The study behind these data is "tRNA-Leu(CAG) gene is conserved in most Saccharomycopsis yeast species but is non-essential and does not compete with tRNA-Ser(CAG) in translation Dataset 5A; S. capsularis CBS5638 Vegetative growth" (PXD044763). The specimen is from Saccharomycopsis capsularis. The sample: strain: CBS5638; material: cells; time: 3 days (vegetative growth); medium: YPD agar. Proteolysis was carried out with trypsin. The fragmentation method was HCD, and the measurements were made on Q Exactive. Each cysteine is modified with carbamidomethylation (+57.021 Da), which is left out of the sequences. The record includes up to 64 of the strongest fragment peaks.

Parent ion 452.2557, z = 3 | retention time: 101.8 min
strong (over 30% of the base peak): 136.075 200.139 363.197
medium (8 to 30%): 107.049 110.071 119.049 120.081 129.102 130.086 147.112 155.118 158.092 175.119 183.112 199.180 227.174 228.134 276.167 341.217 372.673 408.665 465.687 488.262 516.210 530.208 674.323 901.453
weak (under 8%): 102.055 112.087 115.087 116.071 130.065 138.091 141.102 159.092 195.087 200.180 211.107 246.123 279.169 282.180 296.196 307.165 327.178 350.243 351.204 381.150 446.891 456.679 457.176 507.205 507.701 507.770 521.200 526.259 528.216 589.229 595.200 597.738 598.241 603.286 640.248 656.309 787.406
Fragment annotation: 200.139 [a2], 228.134 [b2], 120.081 [immonium F], 674.323 [y6], 488.262 [y4], 110.071 [immonium H], 129.102 [y1-H2O], 341.217 [b3], 147.112 [y1], 901.453 [y8], 130.086 [y1-NH3], 351.204 [y3], 787.406 [y7], 211.107 [b2-NH3], 603.286 [y5], 507.770 [y9++], 381.150 [internal ADHG], 656.309 [y6-H2O]
Possible peptides:
  NLILNIADHGFK (99%)
Mods: none
Calculated mass: 1353.7405 Da
Matched intensity: 35%
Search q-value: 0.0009
Protein: 6-phosphogluconate dehydrogenase, decarboxylating (DASC09_037920, A0AAV5QPG0)
Location: 18-29
Observed mass: 1353.745 Da
Order taken from the database: N1-L2, G10-F11